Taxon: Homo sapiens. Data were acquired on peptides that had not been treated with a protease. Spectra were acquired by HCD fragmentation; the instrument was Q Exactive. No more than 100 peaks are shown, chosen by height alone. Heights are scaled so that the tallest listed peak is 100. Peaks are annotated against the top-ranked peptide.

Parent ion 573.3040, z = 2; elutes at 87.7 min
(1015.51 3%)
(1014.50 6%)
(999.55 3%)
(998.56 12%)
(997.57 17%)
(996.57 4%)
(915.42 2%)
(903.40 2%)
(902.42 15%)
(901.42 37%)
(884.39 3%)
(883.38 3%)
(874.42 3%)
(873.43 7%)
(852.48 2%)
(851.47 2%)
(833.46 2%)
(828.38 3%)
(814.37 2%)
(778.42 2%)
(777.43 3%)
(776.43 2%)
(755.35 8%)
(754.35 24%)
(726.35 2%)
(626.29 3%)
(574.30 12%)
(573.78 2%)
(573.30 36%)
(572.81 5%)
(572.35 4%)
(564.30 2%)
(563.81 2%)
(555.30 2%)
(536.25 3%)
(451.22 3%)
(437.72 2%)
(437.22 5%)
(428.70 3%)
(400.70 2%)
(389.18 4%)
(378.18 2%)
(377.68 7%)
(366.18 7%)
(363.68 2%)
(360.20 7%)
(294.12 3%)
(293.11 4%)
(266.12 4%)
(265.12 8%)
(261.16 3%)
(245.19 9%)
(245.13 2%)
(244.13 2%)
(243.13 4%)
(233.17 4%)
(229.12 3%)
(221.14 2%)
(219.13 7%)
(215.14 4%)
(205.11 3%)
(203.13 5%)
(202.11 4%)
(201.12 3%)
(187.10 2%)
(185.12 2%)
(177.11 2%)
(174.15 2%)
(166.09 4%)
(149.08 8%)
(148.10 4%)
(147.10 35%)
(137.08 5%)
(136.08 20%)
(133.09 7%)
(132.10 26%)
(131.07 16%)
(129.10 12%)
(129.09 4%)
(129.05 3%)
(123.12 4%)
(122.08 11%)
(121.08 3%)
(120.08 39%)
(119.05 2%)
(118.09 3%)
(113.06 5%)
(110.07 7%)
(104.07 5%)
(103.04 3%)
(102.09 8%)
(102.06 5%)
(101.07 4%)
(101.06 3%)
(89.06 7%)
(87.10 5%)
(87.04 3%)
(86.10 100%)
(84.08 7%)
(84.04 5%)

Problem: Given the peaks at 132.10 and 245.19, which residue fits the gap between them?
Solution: It works out to 113.09, which fits leucine or isoleucine (L/I) (residue mass 113.08).

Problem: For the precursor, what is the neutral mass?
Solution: The neutral mass is 1144.593 Da, from (m/z − 1.00728) × 2.

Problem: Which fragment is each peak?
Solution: 132.10: y_1 +L, 245.19: y_2 +L, 229.12: b_2 +VE, 366.18: b_3 +H, 626.29: b_5 +PY, 754.35: b_6 +Q, 377.68: b_6^2+, 901.42: b_7 +F, 451.22: b_7^2+, 1014.50: b_8 +L, 201.12: a_2, 726.35: a_6, 873.43: a_7, 564.30: precursor-H2O^2+, 233.17: internal-FL-CO, 261.16: internal-FL, 389.18: internal-PYQ, 536.25: internal-PYQF, 84.04: imm(E-H2O), 86.10: imm(L/I), 101.07: imm(Q), 102.06: imm(E), 110.07: imm(H), 120.08: imm(F), 136.08: imm(Y), 87.10: imm(L/I) isotope, 121.08: imm(F) isotope, 137.08: imm(Y) isotope, 378.18: b_6^2+ isotope, 755.35: b_6 isotope, 874.42: a_7 isotope, 902.42: b_7 isotope, 1015.51: b_8 isotope

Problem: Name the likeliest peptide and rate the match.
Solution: VEHPYQFLL
Confidence: very strong

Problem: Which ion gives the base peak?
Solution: The m/z 86.10 peak is imm(L/I), meaning the immonium ion of leucine or isoleucine.